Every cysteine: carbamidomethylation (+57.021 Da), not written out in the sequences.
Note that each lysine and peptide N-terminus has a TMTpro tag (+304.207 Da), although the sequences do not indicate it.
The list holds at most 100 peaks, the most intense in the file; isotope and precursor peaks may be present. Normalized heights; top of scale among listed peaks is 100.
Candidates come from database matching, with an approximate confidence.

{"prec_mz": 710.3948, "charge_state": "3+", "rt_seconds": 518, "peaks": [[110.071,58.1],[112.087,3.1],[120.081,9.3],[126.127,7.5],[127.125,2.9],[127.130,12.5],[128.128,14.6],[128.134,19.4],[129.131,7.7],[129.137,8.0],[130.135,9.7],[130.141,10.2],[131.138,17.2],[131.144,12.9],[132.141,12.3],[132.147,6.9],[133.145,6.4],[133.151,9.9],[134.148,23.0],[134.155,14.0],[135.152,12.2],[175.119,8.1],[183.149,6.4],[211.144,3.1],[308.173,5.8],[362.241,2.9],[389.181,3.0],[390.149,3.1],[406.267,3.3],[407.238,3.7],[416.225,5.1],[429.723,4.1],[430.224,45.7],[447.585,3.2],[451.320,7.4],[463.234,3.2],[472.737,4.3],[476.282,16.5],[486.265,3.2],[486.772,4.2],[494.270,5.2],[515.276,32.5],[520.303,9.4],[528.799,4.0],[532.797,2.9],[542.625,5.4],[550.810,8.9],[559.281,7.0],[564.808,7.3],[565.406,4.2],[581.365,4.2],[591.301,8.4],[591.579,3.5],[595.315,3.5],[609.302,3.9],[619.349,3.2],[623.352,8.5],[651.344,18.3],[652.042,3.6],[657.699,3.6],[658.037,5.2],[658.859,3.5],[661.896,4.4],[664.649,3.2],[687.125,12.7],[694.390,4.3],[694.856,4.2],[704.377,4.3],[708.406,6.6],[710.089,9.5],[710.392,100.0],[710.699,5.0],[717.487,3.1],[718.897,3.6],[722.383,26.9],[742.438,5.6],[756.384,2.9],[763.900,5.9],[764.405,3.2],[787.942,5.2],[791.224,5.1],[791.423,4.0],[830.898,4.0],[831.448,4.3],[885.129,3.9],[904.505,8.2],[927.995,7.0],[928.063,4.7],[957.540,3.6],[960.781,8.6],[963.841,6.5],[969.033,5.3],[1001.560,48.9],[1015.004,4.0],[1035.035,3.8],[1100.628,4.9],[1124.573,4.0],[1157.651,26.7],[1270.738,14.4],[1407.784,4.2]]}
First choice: TNMAHLGVPIVTDSTLR 0.99
Chemical formula: C86[13C]7H158N24[15N]2O28S | Error: -0.4 ppm | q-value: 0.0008 | Protein match: Syntaxin-binding protein 1 (STXBP1, P61764) | Organism: Homo sapiens | Specificity: one end was not made by the enzyme | Residues whose order the peaks leave open: V11-T12, S14-L16
Fragment ions: prec^3 710.392; imm. H 110.071; y9 1001.560; b5^2 430.224; b7^2 515.276; b4 722.383; y11 1157.651; tag reporter 134.148; tag reporter 128.134; b3 651.344; tag reporter 131.138; y4 476.282; tag reporter 128.128; y12 1270.738; tag reporter 134.155; tag reporter 131.144; tag reporter 127.130; tag reporter 132.141; tag reporter 135.152; tag reporter 130.141; tag reporter 133.151; tag reporter 130.135; b2 520.303; a3 623.352; y5 591.301; y8 904.505; y1 175.119; tag reporter 129.137; tag reporter 129.131; tag reporter 126.127; b8^2 564.808; tag reporter 132.147; internal-PI-28 183.149; tag reporter 133.145; internal-HLG 308.173; b16-18^2 969.033; y10 1100.628; b4-18 704.377; a4 694.390; y13 1407.784; y7 791.423; internal-HLGV 407.238; b1 406.267; internal-PI 211.144; imm. R-17 112.087; tag reporter 127.125

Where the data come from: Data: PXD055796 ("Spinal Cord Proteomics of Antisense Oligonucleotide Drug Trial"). The biological material was derived from Homo sapiens. Experimental condition: run type: fraction series; material: spinal cord tissue; extract: high-pH reversed-phase peptide fraction; fraction: 05. Protease for the digest: trypsin. Data were collected with HCD fragmentation on Orbitrap Astral.